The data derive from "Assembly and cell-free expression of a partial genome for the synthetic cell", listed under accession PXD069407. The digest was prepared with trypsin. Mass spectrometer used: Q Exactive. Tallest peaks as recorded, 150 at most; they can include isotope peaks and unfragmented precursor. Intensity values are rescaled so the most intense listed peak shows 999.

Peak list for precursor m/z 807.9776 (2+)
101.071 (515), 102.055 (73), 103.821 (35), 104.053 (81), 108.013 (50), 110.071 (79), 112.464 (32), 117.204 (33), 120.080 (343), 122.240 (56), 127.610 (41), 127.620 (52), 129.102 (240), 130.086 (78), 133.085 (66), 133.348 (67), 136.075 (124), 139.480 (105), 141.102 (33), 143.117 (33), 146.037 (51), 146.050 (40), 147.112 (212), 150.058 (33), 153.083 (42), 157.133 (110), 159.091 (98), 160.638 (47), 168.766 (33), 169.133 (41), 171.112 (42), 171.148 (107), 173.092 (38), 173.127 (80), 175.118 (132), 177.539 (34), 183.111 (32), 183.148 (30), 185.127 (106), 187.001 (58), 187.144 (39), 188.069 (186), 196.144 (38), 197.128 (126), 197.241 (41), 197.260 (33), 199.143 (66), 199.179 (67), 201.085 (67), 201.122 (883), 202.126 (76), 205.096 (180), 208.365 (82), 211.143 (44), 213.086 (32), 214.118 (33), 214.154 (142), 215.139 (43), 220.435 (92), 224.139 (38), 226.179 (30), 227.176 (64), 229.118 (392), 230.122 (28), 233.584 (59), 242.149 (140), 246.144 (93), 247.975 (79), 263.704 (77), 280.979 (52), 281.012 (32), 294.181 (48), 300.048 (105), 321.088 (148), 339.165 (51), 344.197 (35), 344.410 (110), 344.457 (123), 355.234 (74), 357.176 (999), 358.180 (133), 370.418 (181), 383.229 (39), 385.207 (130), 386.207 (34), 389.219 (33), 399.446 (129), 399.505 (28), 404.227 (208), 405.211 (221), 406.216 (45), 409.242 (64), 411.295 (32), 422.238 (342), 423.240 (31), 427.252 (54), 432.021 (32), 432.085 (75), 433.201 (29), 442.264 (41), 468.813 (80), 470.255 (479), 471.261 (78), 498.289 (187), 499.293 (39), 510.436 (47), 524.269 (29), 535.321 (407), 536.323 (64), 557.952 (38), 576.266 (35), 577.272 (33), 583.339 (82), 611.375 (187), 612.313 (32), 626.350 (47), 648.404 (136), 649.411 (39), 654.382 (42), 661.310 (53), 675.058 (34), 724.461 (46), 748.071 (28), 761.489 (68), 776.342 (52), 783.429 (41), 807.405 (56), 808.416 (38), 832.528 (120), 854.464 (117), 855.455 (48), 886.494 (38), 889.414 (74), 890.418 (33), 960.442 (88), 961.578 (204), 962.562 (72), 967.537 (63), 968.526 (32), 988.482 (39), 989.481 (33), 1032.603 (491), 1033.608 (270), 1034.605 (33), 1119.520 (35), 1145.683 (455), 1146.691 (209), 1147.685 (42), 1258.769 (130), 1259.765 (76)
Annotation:
147.11 y1 +K
294.18 y2 +F
422.24 y3 +Q
535.32 y4 +I
648.40 y5 +L
761.49 y6 +L
832.53 y7 +A
961.58 y8 +E
1032.60 y9 +A
1145.68 y10 +I
1258.77 y11 +I
229.12 b2 +DI
357.18 b3 +Q
470.26 b4 +I
583.34 b5 +I
654.38 b6 +A
783.43 b7 +E
854.46 b8 +A
967.54 b9 +L
129.10 y1-H2O
130.09 y1-NH3
404.23 y3-H2O
405.21 y3-NH3
339.17 b3-H2O
201.12 a2
442.26 a4
157.13 int(IA-CO)
173.09 int(AE-CO)
185.13 int(IA)
199.18 int(II-CO)
201.09 int(AE)
214.15 int(IQ-CO)
227.18 int(II)
242.15 int(IQ)
355.23 int(IQI)
385.21 int(IAEA)
389.22 int(IQF)
411.30 int(ALLI)
427.25 int(IIAE)
101.07 imm(Q)
102.06 imm(E)
120.08 imm(F)
202.13 a2 isotope
230.12 b2 isotope
358.18 b3 isotope
386.21 int(IAEA) isotope
406.22 y3-NH3 isotope
423.24 y3 isotope
471.26 b4 isotope
536.32 y4 isotope
649.41 y5 isotope
1033.61 y9 isotope
1034.61 y9 2nd isotope
1146.69 y10 isotope
1147.69 y10 2nd isotope
1259.77 y11 isotope
Best match: DIQIIAEALLIQFK
Conf.: 99%
Chemical formula: C76H127N17O21
Matched intensity: 62%
Bond coverage: 12 of 13
Protein match: DNA polymerase (2, P03680)
Location: 169-182
Residues whose order the peaks leave open: D1-I2